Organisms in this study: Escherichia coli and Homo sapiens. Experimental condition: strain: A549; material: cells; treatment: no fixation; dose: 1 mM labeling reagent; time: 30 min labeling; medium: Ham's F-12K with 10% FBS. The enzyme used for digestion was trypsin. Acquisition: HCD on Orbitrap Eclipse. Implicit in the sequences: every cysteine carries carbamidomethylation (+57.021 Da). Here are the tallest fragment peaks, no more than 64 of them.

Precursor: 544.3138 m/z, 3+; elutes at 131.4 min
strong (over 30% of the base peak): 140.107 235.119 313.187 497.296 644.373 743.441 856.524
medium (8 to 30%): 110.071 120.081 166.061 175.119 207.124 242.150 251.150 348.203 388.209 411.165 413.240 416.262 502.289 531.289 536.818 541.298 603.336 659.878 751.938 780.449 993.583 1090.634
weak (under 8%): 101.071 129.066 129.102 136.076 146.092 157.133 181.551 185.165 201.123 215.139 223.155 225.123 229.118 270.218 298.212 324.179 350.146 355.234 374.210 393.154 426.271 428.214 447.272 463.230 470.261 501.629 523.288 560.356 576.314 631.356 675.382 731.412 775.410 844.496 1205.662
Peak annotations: y(7)+ (856.524) | b(3)+ (313.187) | y(6)+ (743.441) | internal PH (235.119) | y(8)++ (497.296) | y(5)+ (644.373) | y(3)+ (416.262) | y(11)++ (659.878) | internal GK(prop) (242.150) | internal K(prop)LD (413.240) | b(5)+ (541.298) | y(13)++ (780.449) | y(4)+ (531.289) | y(9)+ (1090.634) | internal PHL (348.203) | H immonium (110.071) | y(12)++ (751.938) | y(1)+ (175.119) | internal PH-CO (207.124) | y(8)+ (993.583) | internal HL (251.150) | y(9)-H2O++ (536.818) | b(7)++ (388.209) | y(10)++ (603.336) | internal PHLVLD (675.382) | internal K(prop)L-CO (270.218) | internal GK(prop)LD (470.261) | b(2)+ (129.066) | b(4)+ (426.271) | internal PHLV (447.272) | internal HL-CO (223.155) | internal K(prop)L (298.212) | internal LDPH (463.230) | y(12)+++ (501.629) | internal GK(prop)L (355.234) | b(5)-H2O+ (523.288) | y(10)+ (1205.662) | internal LD (229.118) | internal LD-CO (201.123) | internal PHLVL (560.356) | internal DPH (350.146) | a(2)+ (101.071) | b(7)+ (775.410)
Best match: AGK(prop)LDPHLVLDQLR
Conf.: 90%
Mods: propionylation on K3
Error: -0.4 ppm
Matched intensity: 79%
Cleavages seen: 12 of 13
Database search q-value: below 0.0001
Neutral mass: 1629.920 Da